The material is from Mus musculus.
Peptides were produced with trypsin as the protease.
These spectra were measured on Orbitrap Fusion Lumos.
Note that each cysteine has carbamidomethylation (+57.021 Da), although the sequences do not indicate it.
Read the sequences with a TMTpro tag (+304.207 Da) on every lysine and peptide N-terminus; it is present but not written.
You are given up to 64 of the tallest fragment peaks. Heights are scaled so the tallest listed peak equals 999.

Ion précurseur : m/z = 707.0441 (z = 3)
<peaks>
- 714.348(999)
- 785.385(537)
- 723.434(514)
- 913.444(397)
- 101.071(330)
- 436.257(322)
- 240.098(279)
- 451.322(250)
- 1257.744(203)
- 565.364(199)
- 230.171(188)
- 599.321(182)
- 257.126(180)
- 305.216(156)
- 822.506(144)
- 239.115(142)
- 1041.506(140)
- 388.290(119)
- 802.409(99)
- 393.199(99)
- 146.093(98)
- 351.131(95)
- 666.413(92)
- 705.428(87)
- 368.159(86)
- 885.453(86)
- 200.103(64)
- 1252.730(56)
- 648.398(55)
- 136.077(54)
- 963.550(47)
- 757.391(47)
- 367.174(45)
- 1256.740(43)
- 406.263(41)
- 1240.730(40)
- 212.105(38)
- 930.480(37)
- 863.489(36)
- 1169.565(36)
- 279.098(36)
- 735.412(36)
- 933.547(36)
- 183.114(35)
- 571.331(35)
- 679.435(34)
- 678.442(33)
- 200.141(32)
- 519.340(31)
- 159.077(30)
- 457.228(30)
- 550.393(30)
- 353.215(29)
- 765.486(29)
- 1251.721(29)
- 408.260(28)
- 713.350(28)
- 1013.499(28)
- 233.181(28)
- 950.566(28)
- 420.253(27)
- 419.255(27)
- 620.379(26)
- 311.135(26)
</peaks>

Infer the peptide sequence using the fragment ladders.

With a charge of 3+, the precursor at m/z 707.0441 amounts to 2118.110 Da as a neutral molecule.

y series read C-terminus first; origin at water plus a proton (19.018):
y1 451.322: +432.304 = K(+304.21)
y2 565.364: +114.042 = N
y3 666.413: +101.049 = T
y4 723.434: +57.021 = G
y5 822.506: +99.072 = V
y6 950.566: +128.060 = Q
Remaining mass between the last y ion and MH+: 1168.55 = a stretch of undetermined residues

Stepping through the b ions from the N-terminus, beginning from a proton (1.007):
b1 436.257: +435.250 = M with the terminal +304.21
b2 599.321: +163.064 = Y
b3 714.348: +115.027 = D
b4 785.385: +71.037 = A
b5 913.444: +128.059 = Q
b6 1041.506: +128.062 = Q
b7 1169.565: +128.059 = Q

The matching sequence is MYDAQQQQVGTNK, which has a calculated mass of 2118.102 Da.

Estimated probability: 0.99
Fragment annotation: 451.322 [y1 +K], 565.364 [y2 +N], 666.413 [y3 +T], 723.434 [y4 +G], 822.506 [y5 +V], 950.566 [y6 +Q], 436.257 [b1 +M], 599.321 [b2 +Y], 714.348 [b3 +D], 785.385 [b4 +A], 913.444 [b5 +Q], 1041.506 [b6 +Q], 1169.565 [b7 +Q], 648.398 [y3-H2O], 705.428 [y4-H2O], 353.215 [y4-H2O^2+], 408.260 [a1], 571.331 [a2], 757.391 [a4], 885.453 [a5], 159.077 [int GT], 200.103 [int AQ], 257.126 [int QQ], 279.098 [int YD], 101.071 [Q immonium], 136.077 [Y immonium], 305.216 [whole tag]